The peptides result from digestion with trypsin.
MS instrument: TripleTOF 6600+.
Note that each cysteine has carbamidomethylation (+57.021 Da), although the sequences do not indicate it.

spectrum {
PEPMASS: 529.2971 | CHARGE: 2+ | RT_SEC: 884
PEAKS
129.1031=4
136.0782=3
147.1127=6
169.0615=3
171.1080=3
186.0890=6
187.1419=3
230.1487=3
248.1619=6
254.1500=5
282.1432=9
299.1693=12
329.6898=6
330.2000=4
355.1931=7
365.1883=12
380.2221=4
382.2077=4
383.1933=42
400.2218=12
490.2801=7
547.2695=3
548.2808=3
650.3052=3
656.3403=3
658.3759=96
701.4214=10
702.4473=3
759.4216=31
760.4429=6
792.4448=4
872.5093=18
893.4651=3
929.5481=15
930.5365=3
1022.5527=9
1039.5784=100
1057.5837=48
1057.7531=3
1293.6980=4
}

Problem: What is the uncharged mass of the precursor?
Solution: Taking the proton mass 1.00728 off the m/z and then multiplying by 2 gives 1056.580 Da.

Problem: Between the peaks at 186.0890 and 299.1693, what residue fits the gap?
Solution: The match is leucine or isoleucine (L/I): gap 113.0803, residue mass 113.0841.

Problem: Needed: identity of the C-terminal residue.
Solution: Lysine, written K.

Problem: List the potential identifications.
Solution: QGLTPAELTK (prob. 99%)

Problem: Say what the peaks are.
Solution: 129.10 is y1-H2O+ | 147.11 is y1+ | 169.06 is b2-NH3+ | 186.09 is b2+ | 230.15 is y2-H2O+ | 248.16 is y2+ | 282.14 is b3-NH3+ | 299.17 is b3+ | 329.69 is y6++ | 380.22 is y7++ | 382.21 is b4-H2O+ | 383.19 is b4-NH3+ | 400.22 is b4+ | 490.28 is y4+ | 658.38 is y6+ | 759.42 is y7+ | 872.51 is y8+ | 893.47 is b9-H2O+ | 929.55 is y9+ | 1057.58 is precursor+